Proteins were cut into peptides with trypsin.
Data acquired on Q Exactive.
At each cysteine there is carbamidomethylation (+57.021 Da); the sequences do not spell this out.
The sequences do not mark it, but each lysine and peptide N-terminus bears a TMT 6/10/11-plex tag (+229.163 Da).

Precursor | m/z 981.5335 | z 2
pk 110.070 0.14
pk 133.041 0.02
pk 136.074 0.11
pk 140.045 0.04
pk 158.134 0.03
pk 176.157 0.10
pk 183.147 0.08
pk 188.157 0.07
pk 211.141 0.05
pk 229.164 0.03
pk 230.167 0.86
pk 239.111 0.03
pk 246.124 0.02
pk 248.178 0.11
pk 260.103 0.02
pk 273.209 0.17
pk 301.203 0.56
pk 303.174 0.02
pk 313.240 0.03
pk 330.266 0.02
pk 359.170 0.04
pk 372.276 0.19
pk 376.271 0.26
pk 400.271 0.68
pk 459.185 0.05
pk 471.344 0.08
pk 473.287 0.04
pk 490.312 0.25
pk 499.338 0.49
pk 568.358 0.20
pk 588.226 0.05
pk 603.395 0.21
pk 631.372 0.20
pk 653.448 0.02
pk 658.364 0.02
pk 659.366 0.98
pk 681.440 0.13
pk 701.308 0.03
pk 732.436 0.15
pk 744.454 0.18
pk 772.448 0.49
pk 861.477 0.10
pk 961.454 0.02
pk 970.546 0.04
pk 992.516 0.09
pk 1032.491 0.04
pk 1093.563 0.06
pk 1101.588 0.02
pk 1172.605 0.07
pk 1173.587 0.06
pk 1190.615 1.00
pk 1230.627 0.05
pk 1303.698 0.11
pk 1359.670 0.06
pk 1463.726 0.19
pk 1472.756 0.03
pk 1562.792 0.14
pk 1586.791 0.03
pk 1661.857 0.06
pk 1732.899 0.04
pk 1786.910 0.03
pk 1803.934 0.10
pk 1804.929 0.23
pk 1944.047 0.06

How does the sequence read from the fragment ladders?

The precursor ion (m/z 981.5335, charge 2+) has a neutral mass of 1961.052 Da.

y ladder, read from the C-terminal end, beginning with water plus a proton (19.018):
y1 376.271: +357.253 = K(+229.16)
y2 490.312: +114.041 = N
y3 603.395: +113.083 = L/I
y4 732.436: +129.041 = E
y5 861.477: +129.041 = E
y6 992.516: +131.039 = M
y7 1093.563: +101.047 = T
y8 1190.615: +97.052 = P
y9 1303.698: +113.083 = L/I
y10 1463.726: +160.028 = C(+57.02)
y11 1562.792: +99.066 = V
y12 1661.857: +99.065 = V
From the last y ion up to MH+: 300.20 = A with the terminal +229.16

b series (read from the N-terminus; start 1.007, a proton):
b1 301.203: +300.196 = A with the terminal +229.16
b2 400.271: +99.068 = V
b3 499.338: +99.067 = V
b4 659.366: +160.028 = C(+57.02)
b5 772.448: +113.082 = L/I
b7 970.546: +198.098 = a gap that could be P + T
b8 1101.588: +131.042 = M
b9 1230.627: +129.039 = E
b10 1359.670: +129.043 = E
b11 1472.756: +113.086 = L/I
b12 1586.791: +114.035 = N
Remainder from the last b ion to MH+ minus water: 357.26 = K(+229.16)

The peptide assignment is AVVCIPTMEELNK, for which the calculated mass is 1961.073 Da. The steps do not tell L from I, so the letters chosen there are not shown by the ladders.

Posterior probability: 0.90
Peak labels: y8 (1190.615), b4 (659.366), cleaved tag (230.167), b2 (400.271), b1 (301.203), b3 (499.338), b5 (772.448), y1 (376.271), y2 (490.312), y3 (603.395), a4 (631.372), a2 (372.276), y10 (1463.726), a5 (744.454), a1 (273.209), y4 (732.436), y11 (1562.792), y9 (1303.698), y5 (861.477), y6 (992.516), a3 (471.344), internal IP-CO (183.147), y8-H2O (1172.605), b10 (1359.670), y12 (1661.857), y8-NH3 (1173.587), y7 (1093.563), internal PTMEE (588.226), internal IP (211.141), b9 (1230.627), internal PTME (459.185), b7 (970.546), y2-NH3 (473.287), internal VVC (359.170), internal PTMEEL (701.308), b11 (1472.756), b12 (1586.791), b8 (1101.588), immonium C(cam) (133.041), internal VC (260.103)